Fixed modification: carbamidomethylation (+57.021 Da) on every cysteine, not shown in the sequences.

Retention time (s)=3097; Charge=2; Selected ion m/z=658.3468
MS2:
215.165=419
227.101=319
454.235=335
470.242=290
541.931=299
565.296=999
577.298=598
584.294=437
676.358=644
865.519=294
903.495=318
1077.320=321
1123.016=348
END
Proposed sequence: VSPENLVDK[Lactyl]SR, probability 0.40
Precursor neutral mass: 1314.679 Da
Fragment annotation: 227.101 = PE internal | 565.296 = y9 2+ | 577.298 = y4 | 676.358 = y5 | 903.495 = y7

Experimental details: Species: Homo sapiens. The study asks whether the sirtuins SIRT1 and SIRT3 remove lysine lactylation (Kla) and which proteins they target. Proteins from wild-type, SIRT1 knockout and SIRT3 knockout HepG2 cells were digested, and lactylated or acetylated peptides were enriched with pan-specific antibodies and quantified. The sample: strain: HepG2; material: cells; health: hepatoblastoma; genotype: SIRT1 knockout; extract: lysine lactylation peptide enrichment (pan anti-Kla). Protein cleavage by trypsin. Instrument used: Q Exactive HF. Fragmentation used: HCD.